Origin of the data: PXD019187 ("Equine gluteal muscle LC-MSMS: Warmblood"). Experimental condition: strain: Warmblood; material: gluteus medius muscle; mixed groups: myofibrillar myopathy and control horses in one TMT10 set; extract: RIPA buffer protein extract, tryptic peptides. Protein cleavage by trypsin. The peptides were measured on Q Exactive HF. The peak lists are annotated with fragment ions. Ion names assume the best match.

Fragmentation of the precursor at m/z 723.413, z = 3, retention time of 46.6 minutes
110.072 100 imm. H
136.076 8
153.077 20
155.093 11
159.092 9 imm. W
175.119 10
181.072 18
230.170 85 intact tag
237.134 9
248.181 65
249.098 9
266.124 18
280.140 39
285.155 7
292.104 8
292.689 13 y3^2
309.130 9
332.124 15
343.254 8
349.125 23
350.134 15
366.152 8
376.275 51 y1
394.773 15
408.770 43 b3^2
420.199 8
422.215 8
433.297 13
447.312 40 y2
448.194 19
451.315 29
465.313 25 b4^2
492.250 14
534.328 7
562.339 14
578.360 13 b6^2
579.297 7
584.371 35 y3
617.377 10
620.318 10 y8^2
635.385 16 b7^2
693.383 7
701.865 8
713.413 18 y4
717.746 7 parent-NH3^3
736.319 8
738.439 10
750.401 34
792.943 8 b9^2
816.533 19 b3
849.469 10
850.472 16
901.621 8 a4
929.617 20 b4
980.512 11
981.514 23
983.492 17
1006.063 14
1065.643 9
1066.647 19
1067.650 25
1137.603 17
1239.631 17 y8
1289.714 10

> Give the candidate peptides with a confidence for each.
[TMT6plex]-K[TMT6plex]TQIPENWEHAK[TMT6plex]
ID confidence: secure, 99%

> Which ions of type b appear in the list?
b3, b4, b6, b7 and b9.